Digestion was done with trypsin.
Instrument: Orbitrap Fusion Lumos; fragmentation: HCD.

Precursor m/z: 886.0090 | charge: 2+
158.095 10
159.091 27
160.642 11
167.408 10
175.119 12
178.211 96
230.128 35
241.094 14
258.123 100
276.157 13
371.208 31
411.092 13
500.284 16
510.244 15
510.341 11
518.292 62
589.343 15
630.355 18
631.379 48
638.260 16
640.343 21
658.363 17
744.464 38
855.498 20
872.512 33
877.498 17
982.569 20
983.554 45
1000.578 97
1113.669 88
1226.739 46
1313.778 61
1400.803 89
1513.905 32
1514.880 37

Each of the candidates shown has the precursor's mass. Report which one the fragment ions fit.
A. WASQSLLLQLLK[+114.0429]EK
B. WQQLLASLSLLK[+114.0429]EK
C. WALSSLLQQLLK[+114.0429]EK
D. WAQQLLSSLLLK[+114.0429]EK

Which one? C, WALSSLLQQLLK[+114.0429]EK.

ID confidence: confident, 98%
Marked peaks:
m/z 159.091: immonium W
m/z 230.128: a2+
m/z 258.123: b2+
m/z 276.157: y2+
m/z 371.208: b3+
m/z 500.284: y3-H2O+
m/z 518.292: y3+
m/z 631.379: y4+
m/z 640.343: b6-H2O+
m/z 658.363: b6+
m/z 744.464: y5+
m/z 855.498: y6-NH3+
m/z 872.512: y6+
m/z 877.498: precursor-NH3++
m/z 982.569: y7-H2O+
m/z 983.554: y7-NH3+
m/z 1000.578: y7+
m/z 1113.669: y8+
m/z 1226.739: y9+
m/z 1313.778: y10+
m/z 1400.803: y11+
m/z 1513.905: y12+